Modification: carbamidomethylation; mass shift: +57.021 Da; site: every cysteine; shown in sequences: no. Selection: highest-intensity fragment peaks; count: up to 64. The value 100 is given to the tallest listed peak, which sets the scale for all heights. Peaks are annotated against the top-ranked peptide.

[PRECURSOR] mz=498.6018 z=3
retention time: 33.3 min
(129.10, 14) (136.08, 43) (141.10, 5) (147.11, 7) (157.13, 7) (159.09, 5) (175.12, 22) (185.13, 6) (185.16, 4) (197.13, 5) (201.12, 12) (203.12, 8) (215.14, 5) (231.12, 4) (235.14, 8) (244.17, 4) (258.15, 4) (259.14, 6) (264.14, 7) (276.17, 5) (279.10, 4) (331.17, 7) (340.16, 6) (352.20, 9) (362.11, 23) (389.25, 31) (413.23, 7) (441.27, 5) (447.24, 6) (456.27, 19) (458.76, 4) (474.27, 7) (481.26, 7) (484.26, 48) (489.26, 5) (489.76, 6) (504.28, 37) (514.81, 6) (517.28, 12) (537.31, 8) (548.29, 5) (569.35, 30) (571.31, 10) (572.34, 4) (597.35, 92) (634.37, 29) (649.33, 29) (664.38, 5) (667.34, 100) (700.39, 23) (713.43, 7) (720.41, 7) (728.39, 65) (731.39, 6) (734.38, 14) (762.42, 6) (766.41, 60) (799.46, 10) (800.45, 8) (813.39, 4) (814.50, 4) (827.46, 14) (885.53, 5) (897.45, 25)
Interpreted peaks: {"136.08": "imm(Y)", "157.13": "int(AL-CO)", "175.12": "y1", "185.13": "int(AL)", "197.13": "int(IT-H2O)", "203.12": "int(MV-CO)", "215.14": "int(IT)", "231.12": "int(MV)", "259.14": "y2-NH3", "276.17": "y2", "279.10": "int(YD)", "389.25": "y3", "413.23": "b5", "456.27": "a6", "484.26": "b6", "504.28": "y4", "569.35": "a7", "597.35": "b7", "649.33": "y5-H2O", "667.34": "y5", "700.39": "a8", "728.39": "b8", "766.41": "y6", "799.46": "a9", "827.46": "b9", "897.45": "y7"}
What it could be:
1. RGAAGALMVYDITR (confident, 99%)
Mods: none | Monoisotopic mass: 1492.7820 Da | Cleavages seen: 9 of 13 | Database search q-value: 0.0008 | From protein: Ras-related protein Rab-14 (RAB14, P61106) | Protein positions: 82-95 | Protein's organism: Homo sapiens | Precursor neutral mass: 1492.784 Da | Order not fixed by the main ion series: R1-G5

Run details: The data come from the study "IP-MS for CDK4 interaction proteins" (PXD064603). The sample originates from Homo sapiens. Conditions of this sample: strain: HEK-293T; material: cells; genotype: Flag empty vector; treatment: anti-Flag immunoprecipitation; time: 48 h after transfection; extract: Flag M2-agarose pull-down, SDS-PAGE. The peptides result from digestion with trypsin. MS2 spectra: HCD, acquired on Orbitrap Fusion Lumos.